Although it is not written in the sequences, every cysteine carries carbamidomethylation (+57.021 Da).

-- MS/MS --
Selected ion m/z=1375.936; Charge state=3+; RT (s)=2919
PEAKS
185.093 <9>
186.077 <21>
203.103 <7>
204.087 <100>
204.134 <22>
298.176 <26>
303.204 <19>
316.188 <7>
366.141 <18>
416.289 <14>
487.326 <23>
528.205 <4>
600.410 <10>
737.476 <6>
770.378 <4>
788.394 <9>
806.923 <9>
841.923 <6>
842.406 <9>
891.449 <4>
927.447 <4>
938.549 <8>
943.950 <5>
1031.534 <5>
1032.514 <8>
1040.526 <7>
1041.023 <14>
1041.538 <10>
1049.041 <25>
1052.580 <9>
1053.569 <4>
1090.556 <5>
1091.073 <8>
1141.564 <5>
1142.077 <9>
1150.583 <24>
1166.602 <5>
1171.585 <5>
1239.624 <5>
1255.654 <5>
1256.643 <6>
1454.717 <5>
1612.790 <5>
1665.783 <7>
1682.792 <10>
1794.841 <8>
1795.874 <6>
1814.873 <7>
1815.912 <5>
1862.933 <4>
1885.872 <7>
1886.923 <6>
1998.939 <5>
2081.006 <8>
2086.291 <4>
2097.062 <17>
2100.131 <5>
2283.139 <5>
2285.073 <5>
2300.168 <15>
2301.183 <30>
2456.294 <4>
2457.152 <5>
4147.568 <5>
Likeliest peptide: TTLVDNNTWNNSHIALVGK with an N-glycan of about 2029 Da, composition not settled - 90%
Precursor neutral mass: 4124.786 Da
Annotated peaks: 204.134 y2 | 303.204 y3 | 416.289 y4 | 487.326 y5 | 600.410 y6 | 737.476 y7 | 938.549 y9 | 1052.580 y10 | 841.923 y15^2 | 891.449 y16^2 | 203.103 b2 | 316.188 b3 | 1665.783 y15-17 | 185.093 b2-18 | 298.176 b3-18 | 186.077 HexNAc-H2O oxonium | 204.087 HexNAc oxonium | 366.141 HexHexNAc oxonium | 1049.041 Y0^2 | 1150.583 Y1^2 | 2097.062 Y0 | 2300.168 Y1 | 2301.183 Y1 13C

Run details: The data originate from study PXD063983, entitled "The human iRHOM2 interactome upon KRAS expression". Organism: Homo sapiens. Cleavage enzyme: trypsin. Mass spectrometer Q Exactive, fragmentation HCD.